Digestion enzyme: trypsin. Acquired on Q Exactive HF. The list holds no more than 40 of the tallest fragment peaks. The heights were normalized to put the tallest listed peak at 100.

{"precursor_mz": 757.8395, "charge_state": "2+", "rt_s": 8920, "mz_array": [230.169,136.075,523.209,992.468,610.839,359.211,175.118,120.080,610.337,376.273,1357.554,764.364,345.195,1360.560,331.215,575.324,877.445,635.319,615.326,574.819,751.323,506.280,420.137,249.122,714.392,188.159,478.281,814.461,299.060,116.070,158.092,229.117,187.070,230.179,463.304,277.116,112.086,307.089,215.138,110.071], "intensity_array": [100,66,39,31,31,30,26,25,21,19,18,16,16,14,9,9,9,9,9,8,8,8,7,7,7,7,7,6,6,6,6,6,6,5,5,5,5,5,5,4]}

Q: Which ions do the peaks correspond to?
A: [(175.118, "y1 +R"), (523.209, "y4 +AQC[+45.9877]"), (751.323, "y6 +LD"), (359.211, "b1 +[+229.1629]-E"), (506.280, "b2 +F"), (635.319, "b3 +E"), (764.364, "b4 +E"), (877.445, "b5 +L"), (992.468, "b6 +D"), (158.092, "y1-NH3"), (307.089, "y2-NH3"), (331.215, "a1"), (478.281, "a2"), (112.086, "immonium R-NH3"), (120.080, "immonium F"), (230.169, "cleaved tag")]

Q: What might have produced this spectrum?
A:
1. [+229.1629]-EFEELDAQC[+45.9877]R (secure, 99%)

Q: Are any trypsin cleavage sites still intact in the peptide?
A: None present.